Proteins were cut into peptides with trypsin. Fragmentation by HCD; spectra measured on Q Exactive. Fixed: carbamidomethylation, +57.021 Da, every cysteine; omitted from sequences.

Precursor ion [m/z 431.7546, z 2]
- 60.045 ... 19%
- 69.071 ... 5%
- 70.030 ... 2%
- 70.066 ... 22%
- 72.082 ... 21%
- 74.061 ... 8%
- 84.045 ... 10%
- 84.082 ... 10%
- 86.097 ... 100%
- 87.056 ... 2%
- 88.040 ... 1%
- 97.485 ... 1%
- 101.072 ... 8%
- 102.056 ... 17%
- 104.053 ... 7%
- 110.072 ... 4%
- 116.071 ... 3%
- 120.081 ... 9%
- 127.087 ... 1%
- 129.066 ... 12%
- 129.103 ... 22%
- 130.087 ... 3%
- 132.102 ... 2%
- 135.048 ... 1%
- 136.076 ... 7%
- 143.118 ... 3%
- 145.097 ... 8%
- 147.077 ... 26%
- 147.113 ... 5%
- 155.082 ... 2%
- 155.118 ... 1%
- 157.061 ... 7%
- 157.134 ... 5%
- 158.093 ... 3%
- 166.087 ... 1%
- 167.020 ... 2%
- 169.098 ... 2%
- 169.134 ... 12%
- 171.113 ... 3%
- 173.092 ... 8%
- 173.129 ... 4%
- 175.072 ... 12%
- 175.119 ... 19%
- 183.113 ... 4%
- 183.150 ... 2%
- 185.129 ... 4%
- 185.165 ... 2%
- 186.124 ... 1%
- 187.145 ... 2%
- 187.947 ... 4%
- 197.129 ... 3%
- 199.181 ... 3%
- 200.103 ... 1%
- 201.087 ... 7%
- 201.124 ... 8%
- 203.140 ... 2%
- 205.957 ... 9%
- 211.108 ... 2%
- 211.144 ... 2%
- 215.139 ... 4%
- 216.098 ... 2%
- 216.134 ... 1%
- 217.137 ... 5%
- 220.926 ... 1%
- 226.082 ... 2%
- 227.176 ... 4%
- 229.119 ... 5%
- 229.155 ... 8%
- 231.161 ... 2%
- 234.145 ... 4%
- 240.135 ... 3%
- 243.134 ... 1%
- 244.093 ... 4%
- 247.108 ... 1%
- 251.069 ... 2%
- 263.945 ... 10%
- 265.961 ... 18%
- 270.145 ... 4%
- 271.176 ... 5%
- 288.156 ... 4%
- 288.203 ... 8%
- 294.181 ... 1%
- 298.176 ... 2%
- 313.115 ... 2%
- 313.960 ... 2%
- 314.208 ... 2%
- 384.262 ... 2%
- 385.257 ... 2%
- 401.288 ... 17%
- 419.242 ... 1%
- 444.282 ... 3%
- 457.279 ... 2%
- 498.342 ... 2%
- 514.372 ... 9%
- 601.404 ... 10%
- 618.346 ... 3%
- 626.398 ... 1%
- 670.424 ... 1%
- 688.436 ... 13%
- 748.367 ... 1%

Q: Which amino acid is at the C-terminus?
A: Arginine (R).

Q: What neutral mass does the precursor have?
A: 861.495 Da, obtained as 2 × (m/z − 1.00728).

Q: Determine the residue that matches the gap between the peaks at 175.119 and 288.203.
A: The residue matching the gap of 113.084 is leucine or isoleucine (L/I), residue mass 113.084.

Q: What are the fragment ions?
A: 60.045 is a1; 86.097 is immonium L/I; 147.077 is a2; 157.061 is b2-18; 158.093 is y1-17; 175.072 is b2; 175.119 is y1; 244.093 is b3-18; 270.145 is internal-SSI-18; 271.176 is y2-17; 288.156 is internal-SSI; 288.203 is y2; 314.208 is internal-SII; 384.262 is y3-17; 401.288 is y3; 514.372 is y4; 601.404 is y5; 670.424 is y6-18; 688.436 is y6

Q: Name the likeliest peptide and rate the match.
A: SSSSIILR (confident)

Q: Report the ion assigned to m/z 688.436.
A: Ion y6 is the peak at m/z 688.436: the last 6 residues (SSIILR), charge 1+.

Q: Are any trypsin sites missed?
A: Missed sites: 0.

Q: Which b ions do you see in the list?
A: b2.

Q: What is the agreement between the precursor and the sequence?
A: We calculate m/z 431.7533, so the error is +3.1 ppm.